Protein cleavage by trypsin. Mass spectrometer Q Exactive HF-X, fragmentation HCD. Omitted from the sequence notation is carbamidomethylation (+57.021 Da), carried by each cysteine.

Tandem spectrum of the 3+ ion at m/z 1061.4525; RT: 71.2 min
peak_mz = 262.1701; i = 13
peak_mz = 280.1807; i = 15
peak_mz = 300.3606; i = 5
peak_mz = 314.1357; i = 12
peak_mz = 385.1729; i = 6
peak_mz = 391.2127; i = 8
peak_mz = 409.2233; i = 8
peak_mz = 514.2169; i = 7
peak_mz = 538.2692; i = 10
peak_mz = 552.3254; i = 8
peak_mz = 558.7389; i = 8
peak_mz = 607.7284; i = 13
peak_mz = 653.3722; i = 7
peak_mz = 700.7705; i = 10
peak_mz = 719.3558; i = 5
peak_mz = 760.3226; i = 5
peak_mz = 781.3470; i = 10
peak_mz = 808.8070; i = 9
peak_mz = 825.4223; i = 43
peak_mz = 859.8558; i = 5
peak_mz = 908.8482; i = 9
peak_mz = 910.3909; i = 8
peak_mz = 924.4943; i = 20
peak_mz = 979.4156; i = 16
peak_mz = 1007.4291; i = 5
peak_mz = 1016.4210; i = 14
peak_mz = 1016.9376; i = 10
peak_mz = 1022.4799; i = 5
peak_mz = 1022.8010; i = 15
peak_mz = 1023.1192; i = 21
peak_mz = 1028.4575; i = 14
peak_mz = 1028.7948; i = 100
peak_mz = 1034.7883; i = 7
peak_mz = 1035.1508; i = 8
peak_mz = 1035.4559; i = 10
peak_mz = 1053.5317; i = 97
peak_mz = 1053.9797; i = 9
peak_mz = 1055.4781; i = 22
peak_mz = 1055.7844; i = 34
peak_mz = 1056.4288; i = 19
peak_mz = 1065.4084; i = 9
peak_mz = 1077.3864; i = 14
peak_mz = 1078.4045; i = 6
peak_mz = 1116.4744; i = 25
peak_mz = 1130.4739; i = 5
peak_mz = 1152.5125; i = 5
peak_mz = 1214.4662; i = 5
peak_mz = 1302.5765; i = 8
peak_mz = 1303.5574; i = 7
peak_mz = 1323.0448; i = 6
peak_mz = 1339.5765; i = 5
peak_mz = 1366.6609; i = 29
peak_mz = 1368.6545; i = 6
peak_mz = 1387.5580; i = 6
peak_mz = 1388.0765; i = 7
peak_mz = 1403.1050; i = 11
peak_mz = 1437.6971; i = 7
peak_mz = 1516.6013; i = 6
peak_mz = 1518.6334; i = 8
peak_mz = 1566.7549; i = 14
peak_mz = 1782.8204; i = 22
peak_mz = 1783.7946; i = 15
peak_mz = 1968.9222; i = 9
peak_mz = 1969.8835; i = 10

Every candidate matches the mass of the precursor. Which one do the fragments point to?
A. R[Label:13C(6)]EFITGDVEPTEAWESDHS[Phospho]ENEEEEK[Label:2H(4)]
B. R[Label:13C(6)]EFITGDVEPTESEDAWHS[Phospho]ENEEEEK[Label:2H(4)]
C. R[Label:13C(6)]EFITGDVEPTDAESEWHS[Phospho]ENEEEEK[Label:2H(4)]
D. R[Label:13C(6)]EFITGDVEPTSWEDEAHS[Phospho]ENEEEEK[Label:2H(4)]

R[Label:13C(6)]EFITGDVEPTDAESEWHS[Phospho]ENEEEEK[Label:2H(4)], choice C.

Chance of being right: 0.99
What each peak is: 262.1701 y2-H2O | 280.1807 y2 | 314.1357 internal-PTD | 385.1729 internal-PTDA | 391.2127 y3-H2O | 409.2233 y3 | 514.2169 internal-PTDAE | 538.2692 y4 | 552.3254 b4 | 558.7389 y9-H3PO4++ | 607.7284 y9++ | 653.3722 b5 | 700.7705 y10++ | 719.3558 b13++ | 781.3470 y6 | 808.8070 y12++ | 825.4223 b7 | 859.8558 y14-H3PO4++ | 908.8482 y14++ | 910.3909 y7 | 924.4943 b8 | 979.4156 y8-H3PO4 | 1016.4210 y17-H3PO4++ | 1028.7948 precursor-H3PO4+++ | 1053.5317 b9 | 1055.7844 precursor-NH3+++ | 1065.4084 y17++ | 1077.3864 y8 | 1116.4744 y9-H3PO4 | 1130.4739 y19-H3PO4++ | 1152.5125 b20-H3PO4++ | 1214.4662 y9 | 1302.5765 y10-H3PO4 | 1323.0448 b22++ | 1366.6609 b12 | 1387.5580 b23++ | 1403.1050 b24-H3PO4++ | 1437.6971 b13 | 1516.6013 b25++ | 1518.6334 y12-H3PO4 | 1566.7549 b14 | 1782.8204 b16 | 1968.9222 b17